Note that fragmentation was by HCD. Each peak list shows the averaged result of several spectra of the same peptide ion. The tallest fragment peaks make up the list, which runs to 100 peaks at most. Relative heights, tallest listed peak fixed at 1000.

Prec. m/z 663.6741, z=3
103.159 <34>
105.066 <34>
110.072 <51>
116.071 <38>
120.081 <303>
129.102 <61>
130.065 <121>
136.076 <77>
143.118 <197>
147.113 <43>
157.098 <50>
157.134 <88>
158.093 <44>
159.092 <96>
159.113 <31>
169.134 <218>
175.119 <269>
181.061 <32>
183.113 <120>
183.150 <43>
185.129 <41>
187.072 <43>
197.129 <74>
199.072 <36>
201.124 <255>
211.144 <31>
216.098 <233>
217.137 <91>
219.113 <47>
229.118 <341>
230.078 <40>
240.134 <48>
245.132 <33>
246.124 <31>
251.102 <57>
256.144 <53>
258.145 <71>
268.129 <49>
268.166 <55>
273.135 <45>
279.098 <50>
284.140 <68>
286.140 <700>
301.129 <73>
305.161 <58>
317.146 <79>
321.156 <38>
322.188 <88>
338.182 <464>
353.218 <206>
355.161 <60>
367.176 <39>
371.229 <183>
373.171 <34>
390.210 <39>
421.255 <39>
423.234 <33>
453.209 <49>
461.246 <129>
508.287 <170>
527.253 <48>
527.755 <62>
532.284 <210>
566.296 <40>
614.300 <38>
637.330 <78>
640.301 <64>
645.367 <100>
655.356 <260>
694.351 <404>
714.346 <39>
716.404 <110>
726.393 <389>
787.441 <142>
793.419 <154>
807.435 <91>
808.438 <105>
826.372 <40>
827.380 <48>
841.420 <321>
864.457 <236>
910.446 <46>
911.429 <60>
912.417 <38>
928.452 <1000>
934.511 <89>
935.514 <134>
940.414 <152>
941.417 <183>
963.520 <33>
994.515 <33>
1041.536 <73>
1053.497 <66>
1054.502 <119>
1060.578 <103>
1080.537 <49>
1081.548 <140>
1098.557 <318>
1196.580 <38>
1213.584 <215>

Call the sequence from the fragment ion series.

Precursor m/z 663.6741, charge 3+, neutral mass 1988.000 Da.

The y ladder begins at 19.018 (water plus a proton) and is read from the C-terminus:
y1 175.119: +156.101 = R
y2 338.182: +163.063 = Y
y3 453.209: +115.027 = D
y4 566.296: +113.087 = L/I
y5 637.330: +71.034 = A
y6 694.351: +57.021 = G
y7 793.419: +99.068 = V
y8 864.457: +71.038 = A
y9 963.520: +99.063 = V
y10 1060.578: +97.058 = P
How far from the last y ion to MH+? 928.43 = a stretch of undetermined residues

b ladder from the N-terminus, baseline proton = 1.007:
b2 216.098: +215.091 = possibly N + T, or Q + S (order not shown)
b3 317.146: +101.048 = T

Given the precursor mass, the b ion at 317.146 and the y ion at 1060.578 break bonds that are 612.29 apart: a stretch of undetermined residues

Sequence with mass gaps: [215.091]T[612.29]PVAVGALDYR. L = Leu or Ile.

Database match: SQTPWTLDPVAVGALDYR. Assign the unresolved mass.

The gap of 215.091 is SQ, calculated 215.091.
The gap of 612.29 is PWTLD, calculated 612.291.
Peptide mass: 1988.000 Da (calculated).

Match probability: 99%
Peak assignments:
- 338.182: y2
- 694.351: y6
- 175.119: y1
- 864.457: y8
- 216.098: b2
- 793.419: y7
- 1060.578: y10
- 159.092: imm(W)
- 317.146: b3
- 637.330: y5
- 136.076: imm(Y)
- 911.429: b8-18
- 268.166: PVA internal
- 453.209: y3
- 158.093: y1-17
- 566.296: y4
- 321.156: y2-17
- 912.417: b8-17
- 199.072: b2-17
- 963.520: y9